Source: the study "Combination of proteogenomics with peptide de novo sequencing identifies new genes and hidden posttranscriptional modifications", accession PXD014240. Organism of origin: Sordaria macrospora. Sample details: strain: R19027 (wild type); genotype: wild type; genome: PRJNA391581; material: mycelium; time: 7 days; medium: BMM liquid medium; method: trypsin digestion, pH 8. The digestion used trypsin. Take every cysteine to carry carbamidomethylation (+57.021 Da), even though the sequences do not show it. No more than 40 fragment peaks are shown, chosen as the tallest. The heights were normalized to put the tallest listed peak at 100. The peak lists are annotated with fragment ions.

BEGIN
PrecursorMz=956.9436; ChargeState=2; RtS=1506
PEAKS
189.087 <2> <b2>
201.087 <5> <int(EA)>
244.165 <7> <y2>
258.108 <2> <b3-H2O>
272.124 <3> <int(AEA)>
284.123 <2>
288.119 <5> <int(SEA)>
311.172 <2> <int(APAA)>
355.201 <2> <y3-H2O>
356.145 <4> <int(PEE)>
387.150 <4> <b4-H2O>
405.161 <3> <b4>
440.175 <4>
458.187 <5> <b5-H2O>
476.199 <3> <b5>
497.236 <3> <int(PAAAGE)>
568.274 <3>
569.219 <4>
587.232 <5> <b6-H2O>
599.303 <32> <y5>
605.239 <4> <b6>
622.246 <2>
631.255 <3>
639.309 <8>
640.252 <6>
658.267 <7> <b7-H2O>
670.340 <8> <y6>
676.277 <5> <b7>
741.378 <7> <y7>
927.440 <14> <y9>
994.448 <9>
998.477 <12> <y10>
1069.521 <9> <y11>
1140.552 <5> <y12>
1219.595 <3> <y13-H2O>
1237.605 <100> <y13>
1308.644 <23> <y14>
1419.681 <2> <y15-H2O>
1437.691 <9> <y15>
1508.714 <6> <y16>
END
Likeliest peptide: TSSEAEAPAAAGEAAPEEPK
Confidence: 0.99
Modifications: none
Calculated mass: 1911.8698 Da
Mass error: +1.5 ppm
Matched intensity: 88%
Bonds covered: 13 of 19
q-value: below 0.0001
Neutral mass: 1911.873 Da
Cleavage: one end was not made by the enzyme